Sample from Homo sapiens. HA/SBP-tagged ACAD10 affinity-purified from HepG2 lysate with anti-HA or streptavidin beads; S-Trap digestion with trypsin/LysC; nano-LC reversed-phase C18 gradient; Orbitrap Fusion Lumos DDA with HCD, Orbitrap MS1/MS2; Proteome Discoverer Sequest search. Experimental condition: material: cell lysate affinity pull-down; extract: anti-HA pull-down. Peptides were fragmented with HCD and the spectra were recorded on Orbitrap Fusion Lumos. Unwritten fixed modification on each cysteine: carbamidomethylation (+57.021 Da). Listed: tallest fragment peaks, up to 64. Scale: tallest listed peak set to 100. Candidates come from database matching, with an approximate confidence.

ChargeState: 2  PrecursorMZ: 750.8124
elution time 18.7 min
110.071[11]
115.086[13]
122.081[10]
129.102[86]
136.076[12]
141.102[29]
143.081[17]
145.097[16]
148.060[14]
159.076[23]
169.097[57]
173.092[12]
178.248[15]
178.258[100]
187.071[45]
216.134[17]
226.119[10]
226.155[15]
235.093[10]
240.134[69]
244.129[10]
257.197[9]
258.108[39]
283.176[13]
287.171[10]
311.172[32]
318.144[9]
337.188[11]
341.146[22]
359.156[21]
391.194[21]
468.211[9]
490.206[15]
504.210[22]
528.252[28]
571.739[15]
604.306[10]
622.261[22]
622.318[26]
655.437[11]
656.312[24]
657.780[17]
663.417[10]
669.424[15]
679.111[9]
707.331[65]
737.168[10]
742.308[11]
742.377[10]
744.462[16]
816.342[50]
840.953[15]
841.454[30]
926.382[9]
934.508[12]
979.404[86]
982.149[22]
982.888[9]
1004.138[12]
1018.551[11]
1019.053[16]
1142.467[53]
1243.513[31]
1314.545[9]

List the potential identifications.
1. DAATYYCQHSRE - very high

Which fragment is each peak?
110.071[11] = immonium H
115.086[13] = unknown
122.081[10] = unknown
129.102[86] = unknown
136.076[12] = immonium Y
141.102[29] = unknown
143.081[17] = unknown
145.097[16] = unknown
148.060[14] = y1+
159.076[23] = a2+
169.097[57] = unknown
173.092[12] = unknown
178.248[15] = unknown
178.258[100] = unknown
187.071[45] = b2+
216.134[17] = unknown
226.119[10] = internal AAT-H2O
226.155[15] = unknown
235.093[10] = unknown
240.134[69] = unknown
244.129[10] = internal AAT
257.197[9] = unknown
258.108[39] = b3+
283.176[13] = unknown
287.171[10] = unknown
311.172[32] = unknown
318.144[9] = unknown
337.188[11] = unknown
341.146[22] = b4-H2O+
359.156[21] = b4+
391.194[21] = y3+
468.211[9] = unknown
490.206[15] = y7++
504.210[22] = b5-H2O+
528.252[28] = y4+
571.739[15] = y8++
604.306[10] = unknown
622.261[22] = y9++
622.318[26] = unknown
655.437[11] = unknown
656.312[24] = y5+
657.780[17] = y10++
663.417[10] = unknown
669.424[15] = unknown
679.111[9] = unknown
707.331[65] = unknown
737.168[10] = unknown
742.308[11] = unknown
742.377[10] = unknown
744.462[16] = unknown
816.342[50] = y6+
840.953[15] = unknown
841.454[30] = unknown
926.382[9] = unknown
934.508[12] = unknown
979.404[86] = y7+
982.149[22] = unknown
982.888[9] = unknown
1004.138[12] = unknown
1018.551[11] = unknown
1019.053[16] = unknown
1142.467[53] = y8+
1243.513[31] = y9+
1314.545[9] = y10+

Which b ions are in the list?
b2, b3 and b4.